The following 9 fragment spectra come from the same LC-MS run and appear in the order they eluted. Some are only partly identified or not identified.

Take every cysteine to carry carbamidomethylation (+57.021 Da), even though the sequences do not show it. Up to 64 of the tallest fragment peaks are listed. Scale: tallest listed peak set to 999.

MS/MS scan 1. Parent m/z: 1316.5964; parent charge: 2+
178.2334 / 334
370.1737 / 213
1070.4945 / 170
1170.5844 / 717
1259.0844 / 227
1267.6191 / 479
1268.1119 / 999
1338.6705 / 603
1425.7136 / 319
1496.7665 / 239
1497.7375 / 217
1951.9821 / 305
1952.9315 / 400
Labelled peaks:
1170.5844: y13
1338.6705: y15 +PA
1425.7136: y16 +S
1496.7665: y17 +A
1951.9821: y22
1267.6191: parent-H3PO4(2+)
1268.1119: parent-H3PO4(2+)+i
Proposed peptide: [Acetyl]-AS[Phospho]GSAGKPTGEAASPAPGSAVGGASSQPR
Conf.: 0.30
Not ruled out: [Acetyl]-ASGS[Phospho]AGKPTGEAASPAPGSAVGGASSQPR - 0.25; another sequence or form - 0.45
The peaks do not settle the modification site.
Neutral mass: 2631.178 Da

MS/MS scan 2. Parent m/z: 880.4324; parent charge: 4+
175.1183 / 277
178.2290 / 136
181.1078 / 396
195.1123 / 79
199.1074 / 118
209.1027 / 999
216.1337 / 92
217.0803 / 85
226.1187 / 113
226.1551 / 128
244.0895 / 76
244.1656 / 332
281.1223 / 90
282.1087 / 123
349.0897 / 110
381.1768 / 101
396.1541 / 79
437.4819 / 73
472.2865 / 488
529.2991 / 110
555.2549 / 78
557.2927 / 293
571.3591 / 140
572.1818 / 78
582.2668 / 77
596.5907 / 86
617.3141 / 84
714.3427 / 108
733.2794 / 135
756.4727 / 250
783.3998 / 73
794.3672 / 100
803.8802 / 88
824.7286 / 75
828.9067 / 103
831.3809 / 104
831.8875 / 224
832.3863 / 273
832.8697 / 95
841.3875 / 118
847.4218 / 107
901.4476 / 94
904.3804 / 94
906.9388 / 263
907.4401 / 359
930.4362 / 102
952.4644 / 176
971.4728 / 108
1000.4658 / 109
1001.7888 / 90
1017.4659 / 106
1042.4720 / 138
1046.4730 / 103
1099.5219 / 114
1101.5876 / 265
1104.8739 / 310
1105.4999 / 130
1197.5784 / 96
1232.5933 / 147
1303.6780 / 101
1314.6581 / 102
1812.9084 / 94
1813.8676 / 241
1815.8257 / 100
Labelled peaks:
175.1183: y1 +R
472.2865: y4 +PLS
571.3591: y5 +V
756.4727: y7 +GK
1101.5876: y10 +SEE
1303.6780: y12 +AM
906.9388: y17(2+)
209.1027: b2 +HA
1099.5219: b21-H2O(2+)
181.1078: a2
226.1187: int APG
381.1768: int PGPE
907.4401: y17(2+)+i
Proposed peptide: HAPGVSKEDAEEQTVKPGPEEAMSEEGKVPLSR
Conf.: 0.90
Elemental formula: C148H240N42O55S; Organism: Mus musculus; Neutral mass: 3517.700 Da

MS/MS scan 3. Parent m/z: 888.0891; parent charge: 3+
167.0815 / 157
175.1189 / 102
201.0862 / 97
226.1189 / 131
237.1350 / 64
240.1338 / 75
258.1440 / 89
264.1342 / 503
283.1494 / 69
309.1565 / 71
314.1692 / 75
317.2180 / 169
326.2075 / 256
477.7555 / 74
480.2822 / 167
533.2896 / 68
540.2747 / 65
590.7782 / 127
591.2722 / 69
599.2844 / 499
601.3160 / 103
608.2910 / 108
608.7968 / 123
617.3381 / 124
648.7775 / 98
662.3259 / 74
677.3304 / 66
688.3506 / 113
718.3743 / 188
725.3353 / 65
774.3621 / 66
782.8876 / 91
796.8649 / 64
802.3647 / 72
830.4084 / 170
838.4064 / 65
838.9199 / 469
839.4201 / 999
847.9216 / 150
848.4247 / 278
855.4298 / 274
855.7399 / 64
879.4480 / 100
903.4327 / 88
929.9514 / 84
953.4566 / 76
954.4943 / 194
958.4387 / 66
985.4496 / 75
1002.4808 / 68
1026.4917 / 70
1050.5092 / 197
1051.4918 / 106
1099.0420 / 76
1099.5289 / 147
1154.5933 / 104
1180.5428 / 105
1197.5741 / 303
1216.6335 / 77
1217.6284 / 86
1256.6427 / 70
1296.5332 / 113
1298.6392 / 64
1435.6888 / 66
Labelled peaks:
317.2180: y3 +GIK
533.2896: y5 +TD
718.3743: y7 +NA
855.4298: y8 +H
954.4943: y9 +V
477.7555: y9(2+)
1180.5428: y21(2+)
258.1440: y5-H2O(2+)
838.4064: y8-NH3
Proposed peptide: KSSSSVHLM[Oxidation]EPQT[Phospho]TVVHNATDGIK
Conf.: 0.20
Not ruled out: KSSSSVHLM[Oxidation]EPQTT[Phospho]VVHNATDGIK - 0.20; KSSSS[Phospho]VHLM[Oxidation]EPQTTVVHNATDGIK - 0.15; KSSS[Phospho]SVHLM[Oxidation]EPQTTVVHNATDGIK - 0.15; another sequence or form - 0.30
The peaks do not settle the modification site.
Neutral mass: 2661.245 Da

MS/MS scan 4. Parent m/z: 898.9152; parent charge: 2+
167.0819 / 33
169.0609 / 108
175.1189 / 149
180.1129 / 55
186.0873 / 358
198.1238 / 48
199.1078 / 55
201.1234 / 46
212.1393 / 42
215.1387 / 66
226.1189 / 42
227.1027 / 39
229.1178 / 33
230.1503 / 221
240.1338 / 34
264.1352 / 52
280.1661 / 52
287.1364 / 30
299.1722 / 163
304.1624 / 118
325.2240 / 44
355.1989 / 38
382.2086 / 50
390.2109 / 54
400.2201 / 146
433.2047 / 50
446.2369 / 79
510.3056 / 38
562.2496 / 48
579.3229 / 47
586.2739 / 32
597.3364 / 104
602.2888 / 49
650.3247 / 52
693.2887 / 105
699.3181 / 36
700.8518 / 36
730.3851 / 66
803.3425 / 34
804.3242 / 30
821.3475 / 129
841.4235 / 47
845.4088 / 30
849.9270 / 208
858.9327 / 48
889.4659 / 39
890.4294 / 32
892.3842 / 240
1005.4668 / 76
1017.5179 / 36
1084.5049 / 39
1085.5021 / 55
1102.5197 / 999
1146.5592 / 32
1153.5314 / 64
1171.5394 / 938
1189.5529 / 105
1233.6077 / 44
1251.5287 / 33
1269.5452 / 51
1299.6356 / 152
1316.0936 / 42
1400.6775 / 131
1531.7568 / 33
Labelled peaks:
175.1189: y1 +R
304.1624: y2 +E
433.2047: y3 +E
562.2496: y4 +E
693.2887: y5 +M
821.3475: y6 +Q
892.3842: y7 +A
1005.4668: y8 +L
1102.5197: y9 +P
699.3181: y11(2+) +KS[Phospho]
186.0873: b2 +GQ
299.1722: b3 +L
400.2201: b4 +T
287.1364: y2-NH3
803.3425: y6-H2O
804.3242: y6-NH3
1084.5049: y9-H2O
1085.5021: y9-NH3
1171.5394: y10-H3PO4
586.2739: y10-H3PO4(2+)
1299.6356: y11-H3PO4
650.3247: y11-H3PO4(2+)
1400.6775: y12-H3PO4
700.8518: y12-H3PO4(2+)
169.0609: b2-NH3
382.2086: b4-H2O
510.3056: b5-H2O
597.3364: b6-H3PO4
849.9270: parent-H3PO4(2+)
212.1393: int TK-H2O
215.1387: int LT
230.1503: int TK
Proposed peptide: GQLTKS[Phospho]PLAQMEEER
Conf.: 0.99
Elemental formula: C71H122N21O29PS; Organism: Mus musculus; Neutral mass: 1795.816 Da

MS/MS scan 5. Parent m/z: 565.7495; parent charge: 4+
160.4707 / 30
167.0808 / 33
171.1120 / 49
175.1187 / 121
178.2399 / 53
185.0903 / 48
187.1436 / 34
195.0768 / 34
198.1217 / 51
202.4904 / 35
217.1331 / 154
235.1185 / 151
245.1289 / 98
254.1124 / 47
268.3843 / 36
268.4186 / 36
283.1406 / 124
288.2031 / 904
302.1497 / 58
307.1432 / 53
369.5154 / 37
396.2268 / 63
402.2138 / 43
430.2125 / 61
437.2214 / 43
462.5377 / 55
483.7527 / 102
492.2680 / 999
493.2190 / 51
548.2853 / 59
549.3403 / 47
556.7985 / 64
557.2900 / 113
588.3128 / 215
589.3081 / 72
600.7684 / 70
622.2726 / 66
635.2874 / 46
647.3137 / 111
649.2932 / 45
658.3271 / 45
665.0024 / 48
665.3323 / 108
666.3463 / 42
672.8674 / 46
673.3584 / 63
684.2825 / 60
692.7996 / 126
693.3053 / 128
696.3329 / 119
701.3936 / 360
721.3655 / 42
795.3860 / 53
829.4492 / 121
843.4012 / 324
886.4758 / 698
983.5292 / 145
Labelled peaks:
307.1432: y2 +CK
493.2190: y3 +W
622.2726: y4 +E
600.7684: y10(2+)
684.2825: y11(2+) +S[Phospho]
235.1185: b2 +HP
665.3323: b6
635.2874: y11-H3PO4(2+)
647.3137: b6-H2O
692.7996: b13-H2O(2+)
693.3053: b13-H2O(2+)+i
Proposed peptide: HPSIETLDS[Phospho]PTGSHVEWCK
Conf.: 0.85
Not ruled out: another sequence or form - 0.15
Elemental formula: C94H143N26O35PS; Organism: Mus musculus; Neutral mass: 2258.969 Da
Another precursor seems to contribute: FPGQLNADLR, charge 2, m/z 565.80; its peaks: y1 175.1187, b2 245.1289, y2 288.2031, b3 302.1497, y5 588.3128, y6 701.3936, y7 829.4492, b8 843.4012, y8 886.4758, y9 983.5292

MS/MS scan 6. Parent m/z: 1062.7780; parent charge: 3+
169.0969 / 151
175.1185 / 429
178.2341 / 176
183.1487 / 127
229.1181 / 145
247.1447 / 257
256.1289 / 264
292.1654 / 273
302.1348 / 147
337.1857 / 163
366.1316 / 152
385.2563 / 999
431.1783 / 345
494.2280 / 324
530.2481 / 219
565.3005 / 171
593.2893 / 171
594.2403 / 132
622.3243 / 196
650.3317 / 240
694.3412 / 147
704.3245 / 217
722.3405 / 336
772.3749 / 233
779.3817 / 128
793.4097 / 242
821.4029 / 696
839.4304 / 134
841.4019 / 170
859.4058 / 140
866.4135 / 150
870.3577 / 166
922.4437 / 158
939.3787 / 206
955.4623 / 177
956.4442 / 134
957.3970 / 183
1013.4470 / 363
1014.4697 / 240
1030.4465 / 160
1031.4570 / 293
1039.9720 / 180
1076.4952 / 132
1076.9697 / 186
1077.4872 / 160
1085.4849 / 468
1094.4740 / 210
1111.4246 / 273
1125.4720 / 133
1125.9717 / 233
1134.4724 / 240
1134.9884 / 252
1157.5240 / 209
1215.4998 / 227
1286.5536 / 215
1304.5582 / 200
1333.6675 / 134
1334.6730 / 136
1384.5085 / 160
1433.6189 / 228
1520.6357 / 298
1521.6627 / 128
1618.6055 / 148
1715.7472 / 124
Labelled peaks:
175.1185: y1 +R
385.2563: y3 +PL
870.3577: y7
957.3970: y8 +S
292.1654: b2 +KY
494.2280: b4 +SD
593.2893: b5 +V
722.3405: b6 +E
821.4029: b7 +V
1333.6675: b13
779.3817: b15(2+) +HS
772.3749: y7-H3PO4
859.4058: y8-H3PO4
939.3787: y8-H2O
1031.4570: y10-H3PO4
1111.4246: y10-H2O
1384.5085: y13-H3PO4
1618.6055: y15-H3PO4
1134.4724: y22-H3PO4(2+)
1520.6357: y28-H2O(2+)
704.3245: b6-H2O
530.2481: b10-NH3(2+)
565.3005: a5
694.3412: a6
793.4097: a7
169.0969: int PA
229.1181: int VE
256.1289: int PAS
302.1348: int SDV
366.1316: int YSD
431.1783: int SDVE
1334.6730: b13+i
Proposed peptide: KYSDVEVPASVTGHSFAS[Phospho]DGDSGTCS[Phospho]PLR
Conf.: 0.85
Not ruled out: KYSDVEVPASVTGHSFASDGDS[Phospho]GTCS[Phospho]PLR - 0.05
The peaks do not settle the modification site.
Elemental formula: C127H198N36O54P2S; Organism: Mus musculus; Neutral mass: 3185.312 Da

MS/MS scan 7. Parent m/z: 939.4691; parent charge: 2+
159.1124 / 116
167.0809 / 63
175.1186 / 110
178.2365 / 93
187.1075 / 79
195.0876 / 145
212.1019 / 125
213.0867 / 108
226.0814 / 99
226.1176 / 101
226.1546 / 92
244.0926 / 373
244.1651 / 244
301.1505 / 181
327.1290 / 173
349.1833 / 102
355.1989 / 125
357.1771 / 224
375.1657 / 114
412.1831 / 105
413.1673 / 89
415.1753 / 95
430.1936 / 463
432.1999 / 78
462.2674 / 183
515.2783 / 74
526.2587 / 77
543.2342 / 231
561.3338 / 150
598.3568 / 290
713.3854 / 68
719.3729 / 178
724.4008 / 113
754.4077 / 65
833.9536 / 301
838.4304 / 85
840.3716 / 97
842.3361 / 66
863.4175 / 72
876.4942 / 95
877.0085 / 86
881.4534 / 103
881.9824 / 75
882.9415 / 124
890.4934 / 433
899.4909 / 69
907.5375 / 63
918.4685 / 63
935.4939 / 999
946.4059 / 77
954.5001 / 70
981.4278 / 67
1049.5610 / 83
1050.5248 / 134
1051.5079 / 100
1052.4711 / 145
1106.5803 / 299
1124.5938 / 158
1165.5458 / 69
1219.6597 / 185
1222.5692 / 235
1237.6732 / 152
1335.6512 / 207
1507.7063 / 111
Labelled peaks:
244.1651: y2 +PK
598.3568: y5 +PKE
981.4278: y8 +ESS[Phospho]
1052.4711: y9 +A
1165.5458: y10 +L
1222.5692: y11 +G
1335.6512: y12 +L
187.1075: b2 +SV
301.1505: b3 +N
430.1936: b4 +E
713.3854: b7 +ILG
226.1546: y2-H2O
355.1989: y3-H2O
754.4077: y7-H3PO4
954.5001: y9-H3PO4
1124.5938: y11-H3PO4
1237.6732: y12-H3PO4
412.1831: b4-H2O
413.1673: b4-NH3
159.1124: a2
357.1771: int NEI
Proposed peptide: SVNEILGLAESS[Phospho]PKEPK
Conf.: 0.80
Not ruled out: SVNEILGLAES[Phospho]SPKEPK - 0.15
The peaks do not settle the modification site.
Organism: Mus musculus; Neutral mass: 1876.924 Da
Another precursor seems to contribute: HGGYQPSDEHKTDLNPDNLQGGDDLDPNYVLSSR, charge 4, m/z 939.18; its peaks: y1 175.1186, b2 195.0876, y3 349.1833, b4 415.1753, y4 462.2674, b5 543.2342, y5 561.3338, y6 724.4008, b8 842.3361, y8 935.4939, y9 1050.5248, y14 1507.7063

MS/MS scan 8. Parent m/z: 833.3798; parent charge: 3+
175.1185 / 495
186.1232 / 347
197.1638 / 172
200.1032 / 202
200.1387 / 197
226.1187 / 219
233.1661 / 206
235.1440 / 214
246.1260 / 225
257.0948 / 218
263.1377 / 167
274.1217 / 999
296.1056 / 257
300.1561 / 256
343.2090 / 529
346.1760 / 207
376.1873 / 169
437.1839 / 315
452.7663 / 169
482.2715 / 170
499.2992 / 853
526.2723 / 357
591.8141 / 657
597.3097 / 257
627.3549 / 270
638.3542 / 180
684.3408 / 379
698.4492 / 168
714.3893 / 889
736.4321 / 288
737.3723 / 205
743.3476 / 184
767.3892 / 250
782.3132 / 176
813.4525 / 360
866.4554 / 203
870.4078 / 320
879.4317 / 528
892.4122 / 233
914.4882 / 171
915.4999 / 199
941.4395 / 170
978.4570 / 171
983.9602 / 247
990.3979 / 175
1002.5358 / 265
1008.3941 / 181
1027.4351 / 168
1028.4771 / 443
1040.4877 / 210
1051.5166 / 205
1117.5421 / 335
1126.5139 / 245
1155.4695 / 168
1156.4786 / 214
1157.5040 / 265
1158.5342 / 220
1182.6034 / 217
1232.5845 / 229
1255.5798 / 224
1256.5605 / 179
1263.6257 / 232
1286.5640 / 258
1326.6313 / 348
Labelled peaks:
175.1185: y1 +R
499.2992: y4 +PNL
627.3549: y5 +Q
714.3893: y6 +S
813.4525: y7 +V
914.4882: y8 +T
482.2715: y4-NH3
737.3723: y13-H2O(2+)
Proposed peptide: KYSSCS[Phospho]TIFLDDSTVSQPNLR
Conf.: 0.15
Not ruled out: KYSS[Phospho]CSTIFLDDSTVSQPNLR - 0.15; KYS[Phospho]SCSTIFLDDSTVSQPNLR - 0.15; KYSSCST[Phospho]IFLDDSTVSQPNLR - 0.15; another sequence or form - 0.40
The peaks do not settle the modification site.
Neutral mass: 2497.118 Da

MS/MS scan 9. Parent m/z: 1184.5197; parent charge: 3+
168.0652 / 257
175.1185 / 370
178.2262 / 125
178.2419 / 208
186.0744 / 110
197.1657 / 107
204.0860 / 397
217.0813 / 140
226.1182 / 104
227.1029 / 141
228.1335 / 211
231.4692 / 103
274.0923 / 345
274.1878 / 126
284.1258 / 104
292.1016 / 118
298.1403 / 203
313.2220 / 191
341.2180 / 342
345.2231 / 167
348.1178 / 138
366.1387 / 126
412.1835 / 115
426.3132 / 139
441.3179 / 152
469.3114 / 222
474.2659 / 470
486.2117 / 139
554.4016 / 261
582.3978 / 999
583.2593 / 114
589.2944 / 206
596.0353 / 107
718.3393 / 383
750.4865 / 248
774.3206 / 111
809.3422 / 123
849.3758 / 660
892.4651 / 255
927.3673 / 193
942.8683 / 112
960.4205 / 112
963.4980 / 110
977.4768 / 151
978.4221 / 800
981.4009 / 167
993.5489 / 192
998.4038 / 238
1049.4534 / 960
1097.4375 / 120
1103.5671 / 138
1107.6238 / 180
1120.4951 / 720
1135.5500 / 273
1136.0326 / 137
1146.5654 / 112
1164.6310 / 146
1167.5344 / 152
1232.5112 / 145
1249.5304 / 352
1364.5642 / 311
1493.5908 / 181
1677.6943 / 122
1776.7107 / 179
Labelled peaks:
175.1185: y1 +R
274.1878: y2 +V
345.2231: y3 +A
474.2659: y4 +E
589.2944: y5 +D
718.3393: y6 +E
849.3758: y7 +M
978.4221: y8 +E
1049.4534: y9 +A
1120.4951: y10 +A
1249.5304: y11 +E
1364.5642: y12 +D
1493.5908: y13 +E
469.3114: b5
582.3978: b6 +L
750.4865: b8 +PA
1107.6238: b12
1164.6310: b13 +G
960.4205: y8-H2O
1232.5112: y11-NH3
1776.7107: y16-H3PO4
1167.5344: b24-H3PO4(2+)
441.3179: a5
554.4016: a6
217.0813: int TD
226.1182: int PAG
227.1029: int PE
228.1335: int LGG
284.1258: int GPE
298.1403: int PEA
341.2180: int LGGL
412.1835: int PAGGE
Proposed peptide: KLGGLLPAGGENGPEATDVS[Phospho]DEDEAAEMEDEAVR
Conf.: 0.85
Not ruled out: KLGGLLPAGGENGPEAT[Phospho]DVSDEDEAAEMEDEAVR - 0.15
The peaks do not settle the modification site.
Elemental formula: C142H228N39O63PS; Organism: Mus musculus; Neutral mass: 3550.537 Da

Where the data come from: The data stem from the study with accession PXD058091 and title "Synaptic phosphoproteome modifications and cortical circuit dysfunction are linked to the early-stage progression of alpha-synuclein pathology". This sample is of Mus musculus origin. Sample details: strain: C57; material: sensorimotor cortex homogenate; treatment: alpha-synuclein preformed fibrils; time: 3 months post-injection; extract: phosphopeptide enrichment (PolyMAC). Proteolysis was carried out with trypsin. MS instrument: Orbitrap Fusion Lumos | fragmentation: HCD.